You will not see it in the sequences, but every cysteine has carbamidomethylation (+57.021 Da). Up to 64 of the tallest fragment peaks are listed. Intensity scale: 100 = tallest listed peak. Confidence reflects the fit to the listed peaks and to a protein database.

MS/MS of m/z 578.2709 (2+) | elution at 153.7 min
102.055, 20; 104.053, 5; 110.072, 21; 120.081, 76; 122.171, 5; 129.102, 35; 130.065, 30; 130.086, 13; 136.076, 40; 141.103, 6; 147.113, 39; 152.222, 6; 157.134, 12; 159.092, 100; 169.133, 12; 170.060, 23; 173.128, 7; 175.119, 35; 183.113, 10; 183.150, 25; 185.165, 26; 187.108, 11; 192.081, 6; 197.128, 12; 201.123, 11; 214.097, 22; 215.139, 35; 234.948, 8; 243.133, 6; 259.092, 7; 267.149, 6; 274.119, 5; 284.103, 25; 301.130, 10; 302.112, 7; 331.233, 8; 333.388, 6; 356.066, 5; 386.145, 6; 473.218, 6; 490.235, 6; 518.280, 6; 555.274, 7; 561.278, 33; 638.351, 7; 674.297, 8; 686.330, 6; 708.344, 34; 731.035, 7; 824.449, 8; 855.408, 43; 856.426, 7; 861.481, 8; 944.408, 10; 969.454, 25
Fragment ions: 102.055 E immonium | 120.081 F immonium | 159.092 W immonium | 175.119 y1+ | 284.103 b2-NH3+ | 301.130 b2+ | 473.218 y3-NH3+ | 490.235 y3+ | 561.278 y4+ | 708.344 y5+ | 855.408 y6+ | 969.454 y7+
Top hit: WNFFAWER (prob. 0.99)
Modified residues: none
Molecular formula: C58H70N14O12
Error: -2.2 ppm
Matched intensity: 43%
Backbone bonds with an ion: 6 of 7
From protein: Enamelin (ENAM, Q9NRM1)
Position in protein: 361-368
Species: Homo sapiens

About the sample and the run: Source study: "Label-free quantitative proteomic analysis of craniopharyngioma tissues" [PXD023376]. In terms of species, the sample is from Homo sapiens. Conditions of this sample: material: tumor tissue; clinical group: adamantinomatous craniopharyngioma. Proteolysis: trypsin. Instrument and fragmentation method: Q Exactive Plus, HCD.